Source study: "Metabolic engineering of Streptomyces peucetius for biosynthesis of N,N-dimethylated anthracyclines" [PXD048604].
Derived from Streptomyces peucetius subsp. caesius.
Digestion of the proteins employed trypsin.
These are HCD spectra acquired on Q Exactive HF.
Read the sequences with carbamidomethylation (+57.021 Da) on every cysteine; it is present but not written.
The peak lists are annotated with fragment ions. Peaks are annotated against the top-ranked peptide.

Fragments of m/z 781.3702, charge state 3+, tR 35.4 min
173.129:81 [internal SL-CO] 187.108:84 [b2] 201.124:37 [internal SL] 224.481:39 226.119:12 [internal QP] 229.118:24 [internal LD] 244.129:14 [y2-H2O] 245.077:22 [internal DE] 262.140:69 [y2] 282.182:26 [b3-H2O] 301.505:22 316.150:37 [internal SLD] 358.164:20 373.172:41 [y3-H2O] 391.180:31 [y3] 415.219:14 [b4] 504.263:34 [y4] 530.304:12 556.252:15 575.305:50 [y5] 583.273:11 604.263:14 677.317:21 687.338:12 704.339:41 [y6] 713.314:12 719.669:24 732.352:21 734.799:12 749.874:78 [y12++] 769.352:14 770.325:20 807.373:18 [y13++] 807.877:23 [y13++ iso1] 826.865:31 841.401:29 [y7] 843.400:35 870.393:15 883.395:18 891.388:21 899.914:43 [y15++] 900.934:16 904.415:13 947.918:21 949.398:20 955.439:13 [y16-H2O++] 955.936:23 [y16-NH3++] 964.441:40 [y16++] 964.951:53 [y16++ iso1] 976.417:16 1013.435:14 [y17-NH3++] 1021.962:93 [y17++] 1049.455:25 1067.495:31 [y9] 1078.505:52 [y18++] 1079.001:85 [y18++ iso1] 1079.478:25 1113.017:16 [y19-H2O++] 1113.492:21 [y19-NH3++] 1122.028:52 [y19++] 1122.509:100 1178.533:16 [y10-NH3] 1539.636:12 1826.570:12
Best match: VSLDENADFRQPEHEALEDK 0.99
Modifications: none
Elemental formula: C99H152N28O38
Theoretical neutral mass: 2341.0822 Da
Precursor error: +2.8 ppm
Intensity explained: 67%
Backbone bonds with an ion: 14 of 19
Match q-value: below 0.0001